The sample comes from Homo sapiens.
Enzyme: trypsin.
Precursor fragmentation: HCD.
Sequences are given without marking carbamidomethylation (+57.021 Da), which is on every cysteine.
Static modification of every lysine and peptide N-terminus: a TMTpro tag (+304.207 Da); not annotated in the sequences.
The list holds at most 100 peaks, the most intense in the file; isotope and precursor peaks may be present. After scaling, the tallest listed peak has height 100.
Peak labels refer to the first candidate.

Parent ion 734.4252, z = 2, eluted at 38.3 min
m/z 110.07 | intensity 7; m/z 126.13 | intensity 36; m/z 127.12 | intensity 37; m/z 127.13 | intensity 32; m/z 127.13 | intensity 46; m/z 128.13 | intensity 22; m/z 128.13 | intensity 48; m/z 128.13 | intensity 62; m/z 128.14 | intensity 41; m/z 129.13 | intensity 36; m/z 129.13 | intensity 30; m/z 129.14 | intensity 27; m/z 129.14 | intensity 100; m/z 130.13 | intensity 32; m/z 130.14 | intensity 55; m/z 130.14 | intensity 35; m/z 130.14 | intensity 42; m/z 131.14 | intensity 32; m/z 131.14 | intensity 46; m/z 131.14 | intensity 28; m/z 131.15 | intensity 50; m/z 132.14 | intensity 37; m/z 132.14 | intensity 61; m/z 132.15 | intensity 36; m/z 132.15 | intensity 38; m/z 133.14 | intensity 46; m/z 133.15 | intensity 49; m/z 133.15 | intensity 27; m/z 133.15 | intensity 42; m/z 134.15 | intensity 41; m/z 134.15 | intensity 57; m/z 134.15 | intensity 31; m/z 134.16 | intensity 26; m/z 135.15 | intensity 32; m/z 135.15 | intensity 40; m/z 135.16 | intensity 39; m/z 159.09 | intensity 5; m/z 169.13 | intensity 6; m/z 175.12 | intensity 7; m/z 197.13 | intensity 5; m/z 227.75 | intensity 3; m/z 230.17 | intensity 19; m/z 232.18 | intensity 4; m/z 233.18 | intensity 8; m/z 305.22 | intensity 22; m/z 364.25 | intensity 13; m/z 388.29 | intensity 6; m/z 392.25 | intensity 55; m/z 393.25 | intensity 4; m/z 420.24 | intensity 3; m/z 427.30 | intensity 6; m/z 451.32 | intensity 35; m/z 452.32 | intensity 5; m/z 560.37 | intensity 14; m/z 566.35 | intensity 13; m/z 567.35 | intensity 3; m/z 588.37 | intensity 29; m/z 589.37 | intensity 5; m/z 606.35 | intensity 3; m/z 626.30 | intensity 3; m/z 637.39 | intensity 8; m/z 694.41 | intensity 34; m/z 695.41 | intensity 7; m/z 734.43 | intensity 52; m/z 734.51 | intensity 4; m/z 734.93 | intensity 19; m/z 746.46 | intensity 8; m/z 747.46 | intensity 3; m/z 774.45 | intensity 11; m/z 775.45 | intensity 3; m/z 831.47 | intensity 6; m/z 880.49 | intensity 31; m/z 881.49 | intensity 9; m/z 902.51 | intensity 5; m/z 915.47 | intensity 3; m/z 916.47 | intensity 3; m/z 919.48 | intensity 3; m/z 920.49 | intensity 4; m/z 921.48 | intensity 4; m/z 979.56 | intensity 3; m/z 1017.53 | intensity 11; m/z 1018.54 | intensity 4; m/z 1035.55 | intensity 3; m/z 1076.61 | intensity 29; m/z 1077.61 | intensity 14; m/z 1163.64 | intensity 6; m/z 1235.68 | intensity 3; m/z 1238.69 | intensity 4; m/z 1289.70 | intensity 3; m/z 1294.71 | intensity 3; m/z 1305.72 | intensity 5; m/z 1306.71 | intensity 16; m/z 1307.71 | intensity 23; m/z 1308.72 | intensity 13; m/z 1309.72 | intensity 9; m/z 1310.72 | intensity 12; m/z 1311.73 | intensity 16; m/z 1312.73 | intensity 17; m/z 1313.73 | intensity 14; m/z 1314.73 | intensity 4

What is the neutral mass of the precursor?
1466.836 Da, the result of (m/z minus 1.00728) times 2.

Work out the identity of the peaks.
126.13,reporter ion
127.12,reporter ion
127.13,reporter ion
127.13,reporter ion
128.13,reporter ion
128.13,reporter ion
128.13,reporter ion
128.14,reporter ion
129.13,reporter ion
129.13,reporter ion
129.14,reporter ion
129.14,reporter ion
130.13,reporter ion
130.14,reporter ion
130.14,reporter ion
130.14,reporter ion
131.14,reporter ion
131.14,reporter ion
131.14,reporter ion
131.15,reporter ion
132.14,reporter ion
132.14,reporter ion
132.15,reporter ion
132.15,reporter ion
133.14,reporter ion
133.15,reporter ion
133.15,reporter ion
133.15,reporter ion
134.15,reporter ion
134.15,reporter ion
134.15,reporter ion
134.16,reporter ion
135.15,reporter ion
135.15,reporter ion
135.16,reporter ion
159.09,imm(W)
169.13,int. PV-CO
197.13,int. PV
305.22,tag ion
364.25,a1
392.25,b1
393.25,b1 iso1
451.32,y1
452.32,y1 iso1
560.37,a3
566.35,y2
567.35,y2 iso1
588.37,b3
589.37,b3 iso1
626.30,int. PVWGAD
637.39,y3
694.41,y4
695.41,y4 iso1
734.43,precursor++
734.93,precursor++ iso1
746.46,a4
747.46,a4 iso1
774.45,b4
775.45,b4 iso1
831.47,b5
880.49,y5
881.49,y5 iso1
902.51,b6
979.56,y6
1017.53,b7
1018.54,b7 iso1
1076.61,y7
1077.61,y7 iso1

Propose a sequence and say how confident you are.
SPVWGADK
Conf.: 0.99
Other possibilities: none found

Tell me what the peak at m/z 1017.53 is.
m/z 1017.53 = b7; the first 7 residues (SPVWGAD), charge 1+.